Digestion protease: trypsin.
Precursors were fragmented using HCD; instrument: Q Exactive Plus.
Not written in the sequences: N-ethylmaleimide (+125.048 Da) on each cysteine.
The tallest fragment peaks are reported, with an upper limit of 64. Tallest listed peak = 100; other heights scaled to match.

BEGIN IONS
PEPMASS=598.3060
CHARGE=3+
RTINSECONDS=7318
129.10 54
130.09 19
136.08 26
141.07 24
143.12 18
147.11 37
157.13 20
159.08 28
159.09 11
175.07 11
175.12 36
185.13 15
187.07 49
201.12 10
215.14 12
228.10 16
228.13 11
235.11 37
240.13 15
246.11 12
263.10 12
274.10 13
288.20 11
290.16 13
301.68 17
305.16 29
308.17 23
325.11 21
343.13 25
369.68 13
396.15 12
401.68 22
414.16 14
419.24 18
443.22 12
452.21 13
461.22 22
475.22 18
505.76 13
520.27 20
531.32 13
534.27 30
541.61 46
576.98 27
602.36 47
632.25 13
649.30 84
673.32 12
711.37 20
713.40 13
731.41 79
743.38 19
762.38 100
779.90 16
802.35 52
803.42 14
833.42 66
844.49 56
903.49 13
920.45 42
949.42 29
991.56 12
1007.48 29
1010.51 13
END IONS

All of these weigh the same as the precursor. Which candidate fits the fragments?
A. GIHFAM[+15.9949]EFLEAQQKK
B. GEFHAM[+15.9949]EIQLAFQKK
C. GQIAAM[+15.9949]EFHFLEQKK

A fits best.

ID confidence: near certain
Fragment ions: 147.11 y1 | 531.32 y4 | 602.36 y5 | 301.68 y5 2+ | 731.41 y6 | 844.49 y7 | 991.56 y8 | 743.38 y12 2+ | 541.61 y13 3+ | 308.17 b3 | 673.32 b6 | 802.35 b7 | 401.68 b7 2+ | 949.42 b8 | 475.22 b8 2+ | 129.10 y1-H2O | 130.09 y1-NH3 | 713.40 y6-H2O | 711.37 y12-CH4SO 2+ | 290.16 b3-H2O | 143.12 a2 | 576.98 precursor-CH4SO 3+